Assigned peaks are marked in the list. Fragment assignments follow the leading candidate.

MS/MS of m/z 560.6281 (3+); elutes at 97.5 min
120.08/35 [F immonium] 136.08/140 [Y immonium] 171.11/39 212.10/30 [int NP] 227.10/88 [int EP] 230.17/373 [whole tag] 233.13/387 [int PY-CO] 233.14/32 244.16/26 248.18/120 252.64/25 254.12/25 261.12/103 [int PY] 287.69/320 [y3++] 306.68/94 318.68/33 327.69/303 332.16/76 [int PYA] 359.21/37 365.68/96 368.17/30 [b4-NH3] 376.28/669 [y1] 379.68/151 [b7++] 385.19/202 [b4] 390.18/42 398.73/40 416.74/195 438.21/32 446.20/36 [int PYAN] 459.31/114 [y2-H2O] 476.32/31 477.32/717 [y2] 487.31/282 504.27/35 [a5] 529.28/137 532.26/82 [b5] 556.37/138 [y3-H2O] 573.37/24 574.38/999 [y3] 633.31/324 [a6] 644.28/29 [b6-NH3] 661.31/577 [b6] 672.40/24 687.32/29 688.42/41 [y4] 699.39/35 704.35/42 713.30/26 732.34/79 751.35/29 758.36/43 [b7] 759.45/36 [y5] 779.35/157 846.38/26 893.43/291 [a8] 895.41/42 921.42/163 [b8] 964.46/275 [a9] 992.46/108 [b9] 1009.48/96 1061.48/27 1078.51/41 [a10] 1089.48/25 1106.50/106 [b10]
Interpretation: GGNRFEPYANPTK(tmt)
Probability: 99%
Mass error: -0.3 ppm; Intensity explained: 75%; Backbone bonds with an ion: 9 of 12; Protein match: Heterogeneous nuclear ribonucleoprotein M (HNRNPM, P52272); Protein positions: 57-69; Taxon: Homo sapiens; Measured neutral mass: 1678.862 Da; Order taken from the database: G1-R4

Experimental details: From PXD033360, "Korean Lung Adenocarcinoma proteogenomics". The sample was sourced from Homo sapiens. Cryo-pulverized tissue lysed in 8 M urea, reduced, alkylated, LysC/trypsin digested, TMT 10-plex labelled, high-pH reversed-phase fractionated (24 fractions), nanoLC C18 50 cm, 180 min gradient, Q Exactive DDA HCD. Experimental condition: material: lung tissue; clinical group: never-smoker lung adenocarcinoma without EGFR or ALK alteration; extract: tryptic peptides, high-pH reversed-phase fraction, global proteome; fraction: 1. Cleavage enzyme: trypsin. How were the spectra acquired? On Q Exactive, using HCD.